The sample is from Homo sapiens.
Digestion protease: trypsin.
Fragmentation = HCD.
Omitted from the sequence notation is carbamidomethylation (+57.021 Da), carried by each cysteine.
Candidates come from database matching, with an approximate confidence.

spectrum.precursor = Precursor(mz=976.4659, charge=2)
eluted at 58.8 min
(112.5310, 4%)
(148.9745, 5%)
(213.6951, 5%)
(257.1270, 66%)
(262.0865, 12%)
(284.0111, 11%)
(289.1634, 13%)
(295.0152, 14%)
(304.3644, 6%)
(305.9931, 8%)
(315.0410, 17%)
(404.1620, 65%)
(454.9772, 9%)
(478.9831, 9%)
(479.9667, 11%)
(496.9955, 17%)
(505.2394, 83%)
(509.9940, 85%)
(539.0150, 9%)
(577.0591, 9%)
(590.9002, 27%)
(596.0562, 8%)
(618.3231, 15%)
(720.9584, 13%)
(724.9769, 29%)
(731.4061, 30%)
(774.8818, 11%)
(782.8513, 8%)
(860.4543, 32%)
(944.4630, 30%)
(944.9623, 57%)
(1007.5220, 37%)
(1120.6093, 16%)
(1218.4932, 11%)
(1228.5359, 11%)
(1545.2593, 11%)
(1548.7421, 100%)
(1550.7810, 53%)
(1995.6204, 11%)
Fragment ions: 289.1634 y2, 505.2394 y4, 618.3231 y5, 731.4061 y6, 860.4543 y7, 1007.5220 y8, 1120.6093 y9, 1548.7421 y13, 774.8818 y13++, 257.1270 b3, 404.1620 b4, 944.4630 precursor-CH4SO++, 262.0865 int NM(+15.99), 944.9623 precursor-CH4SO++ isotope
Interpretation: AANM(+15.99)PDSELFELISENR
Confidence: 0.99
Not ruled out: none in contention
Theoretical neutral mass: 1950.8993 Da
Intensity explained: 59%
Protein match: DNA polymerase epsilon catalytic subunit A (POLE, Q07864)
Residues: 1021-1037
Protein's organism: Homo sapiens